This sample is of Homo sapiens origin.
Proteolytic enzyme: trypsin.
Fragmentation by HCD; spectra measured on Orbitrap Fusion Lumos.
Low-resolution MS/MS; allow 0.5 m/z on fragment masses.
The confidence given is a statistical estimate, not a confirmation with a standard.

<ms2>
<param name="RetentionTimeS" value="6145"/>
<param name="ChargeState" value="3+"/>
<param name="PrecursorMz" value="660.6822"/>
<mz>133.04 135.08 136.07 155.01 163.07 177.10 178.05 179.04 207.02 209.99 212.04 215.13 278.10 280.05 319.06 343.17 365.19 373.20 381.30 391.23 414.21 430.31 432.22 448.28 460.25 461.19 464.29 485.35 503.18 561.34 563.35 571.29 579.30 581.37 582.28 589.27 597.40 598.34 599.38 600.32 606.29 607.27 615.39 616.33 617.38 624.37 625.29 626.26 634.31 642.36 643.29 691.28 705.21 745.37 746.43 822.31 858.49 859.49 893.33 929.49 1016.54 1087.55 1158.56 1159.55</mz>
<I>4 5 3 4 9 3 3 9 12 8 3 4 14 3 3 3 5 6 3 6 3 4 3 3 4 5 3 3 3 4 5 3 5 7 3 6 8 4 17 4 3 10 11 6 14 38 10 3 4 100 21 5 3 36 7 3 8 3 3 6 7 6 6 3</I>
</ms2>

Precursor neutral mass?
1979.025 Da = 3 × (m/z − 1.00728).

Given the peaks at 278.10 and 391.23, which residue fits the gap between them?
The residue mass of leucine or isoleucine (L/I) is 113.08, which matches the gap of 113.13.

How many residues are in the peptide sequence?
Peptide length = 19 residues.

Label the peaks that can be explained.
365.19 y3+ +MSK, 464.29 y4+ +V, 745.37 y7+ +PAL, 858.49 y8+ +L, 929.49 y9+ +A, 1016.54 y10+ +S, 1087.55 y11+ +A, 1158.56 y12+ +A, 207.02 b1+ +(carb)-Y, 278.10 b2+ +A, 391.23 b3+ +I, 822.31 b7+, 893.33 b8+ +A, 691.28 b6-H2O+, 179.04 a1+, 746.43 y7+ iso1, 859.49 y8+ iso1, 1159.55 y12+ iso1

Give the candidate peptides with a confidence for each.
(carb)-YAIC(cam)SALAASALPALVMSK - 90%

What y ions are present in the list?
y3, y4, y7, y8, y9, y10, y11 and y12.

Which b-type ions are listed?
b1, b2, b3, b7 and b8.